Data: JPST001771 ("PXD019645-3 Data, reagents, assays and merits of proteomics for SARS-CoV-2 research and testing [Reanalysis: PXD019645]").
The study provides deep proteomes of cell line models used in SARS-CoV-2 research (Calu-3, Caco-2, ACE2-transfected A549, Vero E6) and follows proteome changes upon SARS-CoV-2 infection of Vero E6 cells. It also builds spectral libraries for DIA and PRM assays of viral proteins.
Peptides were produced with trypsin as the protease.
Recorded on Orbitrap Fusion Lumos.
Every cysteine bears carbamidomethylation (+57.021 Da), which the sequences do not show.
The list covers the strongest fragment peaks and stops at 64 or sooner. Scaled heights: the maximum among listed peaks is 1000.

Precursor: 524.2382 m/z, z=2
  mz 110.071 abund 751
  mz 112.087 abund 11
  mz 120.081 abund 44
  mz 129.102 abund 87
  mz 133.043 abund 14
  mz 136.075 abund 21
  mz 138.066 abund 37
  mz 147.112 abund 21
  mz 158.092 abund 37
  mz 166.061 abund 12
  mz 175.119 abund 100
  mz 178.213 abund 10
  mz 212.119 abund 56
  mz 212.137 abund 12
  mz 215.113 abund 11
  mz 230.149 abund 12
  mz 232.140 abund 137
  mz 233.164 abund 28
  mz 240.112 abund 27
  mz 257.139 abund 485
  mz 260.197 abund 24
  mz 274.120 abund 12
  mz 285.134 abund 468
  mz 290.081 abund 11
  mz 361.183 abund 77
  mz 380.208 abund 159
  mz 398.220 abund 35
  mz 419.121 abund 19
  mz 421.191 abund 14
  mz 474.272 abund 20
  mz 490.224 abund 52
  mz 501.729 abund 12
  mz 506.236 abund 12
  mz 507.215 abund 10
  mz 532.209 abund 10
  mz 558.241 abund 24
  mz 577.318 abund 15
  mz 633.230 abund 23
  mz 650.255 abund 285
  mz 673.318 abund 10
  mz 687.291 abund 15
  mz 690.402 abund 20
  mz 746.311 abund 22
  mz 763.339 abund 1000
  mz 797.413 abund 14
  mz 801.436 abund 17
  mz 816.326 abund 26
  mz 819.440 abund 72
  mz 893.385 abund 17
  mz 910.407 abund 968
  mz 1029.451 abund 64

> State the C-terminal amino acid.
Arginine (R).

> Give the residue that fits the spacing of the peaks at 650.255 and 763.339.
For a gap of 113.084, the match is leucine or isoleucine (L/I), with residue mass 113.084.

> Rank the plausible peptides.
* HFLCEEGR | near certain, 99%

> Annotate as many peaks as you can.
y1 +R	175.119
y2 +G	232.140
y3 +E	361.183
y4 +E	490.224
y5 +C	650.255
y6 +L	763.339
y7 +F	910.407
b2 +HF	285.134
b3 +L	398.220
b5 +CE	687.291
b6 +E	816.326
y1-NH3	158.092
y2-NH3	215.113
y5-NH3	633.230
y6-NH3	746.311
y7-NH3	893.385
b3-H2O	380.208
a2	257.139
internal LC	274.120
internal CE	290.081
internal CEE	419.121
internal FLC	421.191
internal LCEE	532.209
immonium H	110.071
immonium R-NH3	112.087
immonium F	120.081
immonium C(cam)	133.043

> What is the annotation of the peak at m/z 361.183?
m/z 361.183 is y3: the last 3 residues (EGR), charge 1+.

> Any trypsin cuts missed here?
The peptide contains none.